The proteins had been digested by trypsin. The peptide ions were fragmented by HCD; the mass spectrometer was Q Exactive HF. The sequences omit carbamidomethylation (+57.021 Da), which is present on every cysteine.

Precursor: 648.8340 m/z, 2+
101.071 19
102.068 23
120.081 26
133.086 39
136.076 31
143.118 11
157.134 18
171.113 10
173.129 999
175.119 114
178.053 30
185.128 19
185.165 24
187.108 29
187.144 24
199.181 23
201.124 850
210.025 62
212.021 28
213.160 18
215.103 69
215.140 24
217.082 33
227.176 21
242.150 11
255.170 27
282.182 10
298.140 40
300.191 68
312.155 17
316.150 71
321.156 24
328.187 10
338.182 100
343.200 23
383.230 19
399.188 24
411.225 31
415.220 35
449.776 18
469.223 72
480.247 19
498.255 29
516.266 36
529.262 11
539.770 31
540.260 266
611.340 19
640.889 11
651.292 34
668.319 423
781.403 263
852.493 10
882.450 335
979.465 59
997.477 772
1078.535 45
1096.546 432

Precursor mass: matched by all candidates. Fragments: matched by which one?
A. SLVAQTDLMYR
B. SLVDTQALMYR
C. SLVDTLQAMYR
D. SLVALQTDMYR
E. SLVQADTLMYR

Option C.

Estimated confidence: confident, 99%
Peak identities:
* 101.071 = imm(Q)
* 136.076 = imm(Y)
* 173.129 = a(2)
* 175.119 = y(1)
* 185.165 = internal-LV-CO
* 187.108 = internal-VD-CO
* 187.144 = internal-TL-CO
* 201.124 = b(2)
* 213.160 = internal-LV
* 215.103 = internal-VD
* 215.140 = internal-TL
* 217.082 = internal-DT
* 242.150 = internal-LQ
* 282.182 = b(3)-H2O
* 298.140 = internal-VDT-H2O
* 300.191 = b(3)
* 316.150 = internal-VDT
* 321.156 = y(2)-NH3
* 328.187 = internal-LVD
* 338.182 = y(2)
* 343.200 = internal-TLQ
* 415.220 = b(4)
* 469.223 = y(3)
* 498.255 = b(5)-H2O
* 516.266 = b(5)
* 539.770 = y(9)-H2O²⁺
* 540.260 = y(4)
* 611.340 = b(6)-H2O
* 651.292 = y(5)-NH3
* 668.319 = y(5)
* 781.403 = y(6)
* 882.450 = y(7)
* 979.465 = y(8)-H2O
* 997.477 = y(8)
* 1078.535 = y(9)-H2O
* 1096.546 = y(9)